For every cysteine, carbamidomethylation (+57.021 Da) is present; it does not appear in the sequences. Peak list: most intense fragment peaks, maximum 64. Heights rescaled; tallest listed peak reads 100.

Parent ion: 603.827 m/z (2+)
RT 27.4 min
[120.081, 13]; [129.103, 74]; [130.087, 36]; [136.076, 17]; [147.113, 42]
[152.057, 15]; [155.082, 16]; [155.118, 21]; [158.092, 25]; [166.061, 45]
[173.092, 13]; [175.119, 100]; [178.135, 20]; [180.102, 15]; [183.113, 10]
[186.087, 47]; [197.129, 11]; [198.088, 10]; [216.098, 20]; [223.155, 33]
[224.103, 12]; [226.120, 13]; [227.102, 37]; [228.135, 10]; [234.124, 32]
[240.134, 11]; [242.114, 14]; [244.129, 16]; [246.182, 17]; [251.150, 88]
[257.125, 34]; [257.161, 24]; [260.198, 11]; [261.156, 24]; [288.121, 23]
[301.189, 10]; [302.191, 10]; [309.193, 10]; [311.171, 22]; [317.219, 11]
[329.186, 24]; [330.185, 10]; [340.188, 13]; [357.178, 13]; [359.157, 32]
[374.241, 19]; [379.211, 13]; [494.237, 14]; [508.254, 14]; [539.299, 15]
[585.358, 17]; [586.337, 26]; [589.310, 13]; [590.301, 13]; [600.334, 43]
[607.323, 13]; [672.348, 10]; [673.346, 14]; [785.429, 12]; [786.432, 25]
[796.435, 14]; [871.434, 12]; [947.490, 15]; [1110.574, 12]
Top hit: LHQEVPELNK
Confidence: 99%
PTMs: none | Calculated mass: 1205.6404 Da | Share of listed intensity explained: 34% | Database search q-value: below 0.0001 | From protein: Thiol:disulfide interchange protein (dsbC, B4F0M9) | Location: 125-134 | Species: Proteus mirabilis | Order not shown by the fragments: L1-H2, P6-E7
Ions assigned: {"147.113": "y1", "261.156": "y2", "374.241": "y3", "600.334": "y5", "251.150": "b2", "379.211": "b3", "508.254": "b4", "607.323": "b5", "129.103": "y1-H2O", "130.087": "y1-NH3", "244.129": "y2-NH3", "589.310": "b5-H2O", "590.301": "b5-NH3", "223.155": "a2", "340.188": "PEL internal", "357.178": "QEV internal", "494.237": "HQEV internal"}

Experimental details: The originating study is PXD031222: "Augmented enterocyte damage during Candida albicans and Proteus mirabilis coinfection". The study covers Candida albicans and Proteus mirabilis HI4320. Digestion protease: trypsin. Acquired on Q Exactive HF.